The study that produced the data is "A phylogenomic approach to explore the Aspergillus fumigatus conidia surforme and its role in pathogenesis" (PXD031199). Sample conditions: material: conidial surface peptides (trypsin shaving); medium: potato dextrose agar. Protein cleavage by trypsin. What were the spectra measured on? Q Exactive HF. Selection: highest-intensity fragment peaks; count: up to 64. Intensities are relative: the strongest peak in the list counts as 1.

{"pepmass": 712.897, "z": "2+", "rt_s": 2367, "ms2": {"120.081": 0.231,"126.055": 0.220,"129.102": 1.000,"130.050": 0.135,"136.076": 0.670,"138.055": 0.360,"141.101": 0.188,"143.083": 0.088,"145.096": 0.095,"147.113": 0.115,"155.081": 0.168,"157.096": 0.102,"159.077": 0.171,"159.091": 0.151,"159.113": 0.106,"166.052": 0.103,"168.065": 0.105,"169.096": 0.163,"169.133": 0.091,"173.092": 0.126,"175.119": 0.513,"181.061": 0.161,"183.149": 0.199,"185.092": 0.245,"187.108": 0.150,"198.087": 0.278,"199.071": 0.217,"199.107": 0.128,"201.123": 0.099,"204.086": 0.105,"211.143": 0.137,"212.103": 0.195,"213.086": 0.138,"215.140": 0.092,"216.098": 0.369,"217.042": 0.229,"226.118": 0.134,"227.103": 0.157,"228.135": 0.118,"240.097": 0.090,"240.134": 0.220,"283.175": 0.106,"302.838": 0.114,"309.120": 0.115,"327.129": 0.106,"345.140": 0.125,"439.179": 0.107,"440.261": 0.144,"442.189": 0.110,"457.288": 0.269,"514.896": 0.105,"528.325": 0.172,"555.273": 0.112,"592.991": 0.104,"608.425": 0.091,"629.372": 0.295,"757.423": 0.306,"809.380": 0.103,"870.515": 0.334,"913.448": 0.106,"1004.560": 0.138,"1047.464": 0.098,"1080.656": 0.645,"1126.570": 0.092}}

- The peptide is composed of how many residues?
  Length: 13 residues.

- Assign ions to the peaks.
  130.050 (b1) | 175.119 (y1) | 199.071 (b2-18) | 226.118 (APG internal) | 283.175 (PGK internal) | 327.129 (b3-18) | 345.140 (b3) | 440.261 (y4-17) | 442.189 (b4) | 457.288 (y4) | 528.325 (y5) | 555.273 (b5) | 629.372 (y6) | 757.423 (y7) | 870.515 (y8) | 1080.656 (y10)

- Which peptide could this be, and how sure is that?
  [Acetyl]-SSQPLLQTAPGKR
Confidence: 99%

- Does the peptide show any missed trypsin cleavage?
  1, located after K12.

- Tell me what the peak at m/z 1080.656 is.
  What appears at m/z 1080.656 is y10, namely the last 10 residues (PLLQTAPGKR), charge 1+.